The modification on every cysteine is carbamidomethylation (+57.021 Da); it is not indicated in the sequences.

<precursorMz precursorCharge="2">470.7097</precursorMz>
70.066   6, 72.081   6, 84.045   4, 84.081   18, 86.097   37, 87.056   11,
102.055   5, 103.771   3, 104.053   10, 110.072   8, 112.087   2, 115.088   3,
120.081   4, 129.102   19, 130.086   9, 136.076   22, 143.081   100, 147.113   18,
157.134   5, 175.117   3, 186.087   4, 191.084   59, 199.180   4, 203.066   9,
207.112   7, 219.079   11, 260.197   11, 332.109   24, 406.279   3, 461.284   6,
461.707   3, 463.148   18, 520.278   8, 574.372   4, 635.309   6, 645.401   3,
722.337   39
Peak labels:
147.113	y1+ +K
260.197	y2+ +I
520.278	y4+ +EM
635.309	y5+ +D
722.337	y6+ +S
219.079	b2+ +SM
129.102	y1-H2O+
130.086	y1-NH3+
191.084	a2+
461.707	parent-H2O++
203.066	SD internal
332.109	SDE internal
463.148	MSDE internal
84.045	imm(E-H2O)
84.081	imm(K-NH3)
86.097	imm(L/I)
102.055	imm(E)
104.053	imm(M)
Top candidate: SMSDEMIK
Match confidence: confident, 99%
PTMs: none
Mass error: +0.7 ppm
Bond coverage: 5 of 7
Protein match: Band 7 domain-containing protein (BATR1942_06930, A0ABM5LX77)
Position in protein: 238-245
Organism: Bacillus atrophaeus
Observed mass: 939.405 Da

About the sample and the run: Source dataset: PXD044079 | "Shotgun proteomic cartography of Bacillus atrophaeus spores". Organism: Bacillus atrophaeus ATCC 9372. Sample details: strain: ATCC 9372; material: spores; extract: SDS-PAGE single band, trypsin digest. Digest: trypsin. Instrument = Q Exactive HF.